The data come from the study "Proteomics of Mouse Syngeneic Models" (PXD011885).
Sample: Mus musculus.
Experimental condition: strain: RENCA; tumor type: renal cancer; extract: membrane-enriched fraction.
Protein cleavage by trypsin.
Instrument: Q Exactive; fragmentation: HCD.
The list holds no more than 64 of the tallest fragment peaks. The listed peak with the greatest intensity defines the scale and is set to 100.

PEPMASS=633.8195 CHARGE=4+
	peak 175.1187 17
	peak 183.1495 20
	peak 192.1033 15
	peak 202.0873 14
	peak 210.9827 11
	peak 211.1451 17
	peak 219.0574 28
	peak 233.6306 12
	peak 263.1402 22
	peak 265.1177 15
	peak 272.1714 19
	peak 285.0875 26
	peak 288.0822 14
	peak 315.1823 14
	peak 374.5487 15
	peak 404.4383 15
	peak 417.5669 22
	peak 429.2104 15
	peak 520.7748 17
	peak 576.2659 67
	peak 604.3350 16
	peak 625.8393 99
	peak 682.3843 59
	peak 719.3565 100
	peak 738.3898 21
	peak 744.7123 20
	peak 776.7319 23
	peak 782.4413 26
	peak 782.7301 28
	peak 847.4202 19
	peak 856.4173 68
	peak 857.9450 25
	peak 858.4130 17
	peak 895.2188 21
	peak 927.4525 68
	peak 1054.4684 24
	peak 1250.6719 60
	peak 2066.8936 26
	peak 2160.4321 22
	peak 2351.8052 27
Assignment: WDESWQHTVLPLLAHSQMTPR
Assignment confidence: 0.99
Runners-up: none
Modifications: none
Formula: C114H170N32O32S
Mass error: +4.3 ppm
Share of listed intensity explained: 53%
Protein: Chitobiosyldiphosphodolichol beta-mannosyltransferase (Alg1, Q921Q3)
Protein's organism: Mus musculus
Precursor neutral mass: 2531.249 Da
Order taken from the database: D2-H7, T8-V9, P11-L12, S16-T19
Assignments:
	peak 175.1187 17 <y1>
	peak 183.1495 20 <LP-CO internal>
	peak 192.1033 15 <unassigned>
	peak 202.0873 14 <unassigned>
	peak 210.9827 11 <unassigned>
	peak 211.1451 17 <LP internal>
	peak 219.0574 28 <unassigned>
	peak 233.6306 12 <unassigned>
	peak 263.1402 22 <unassigned>
	peak 265.1177 15 <unassigned>
	peak 272.1714 19 <y2>
	peak 285.0875 26 <unassigned>
	peak 288.0822 14 <unassigned>
	peak 315.1823 14 <unassigned>
	peak 374.5487 15 <unassigned>
	peak 404.4383 15 <unassigned>
	peak 417.5669 22 <y11+++>
	peak 429.2104 15 <unassigned>
	peak 520.7748 17 <y9++>
	peak 576.2659 67 <unassigned>
	peak 604.3350 16 <unassigned>
	peak 625.8393 99 <y11++>
	peak 682.3843 59 <y12++>
	peak 719.3565 100 <y6>
	peak 738.3898 21 <unassigned>
	peak 744.7123 20 <unassigned>
	peak 776.7319 23 <unassigned>
	peak 782.4413 26 <y14++>
	peak 782.7301 28 <y20+++>
	peak 847.4202 19 <unassigned>
	peak 856.4173 68 <y7>
	peak 857.9450 25 <unassigned>
	peak 858.4130 17 <unassigned>
	peak 895.2188 21 <unassigned>
	peak 927.4525 68 <y8>
	peak 1054.4684 24 <unassigned>
	peak 1250.6719 60 <y11>
	peak 2066.8936 26 <unassigned>
	peak 2160.4321 22 <unassigned>
	peak 2351.8052 27 <unassigned>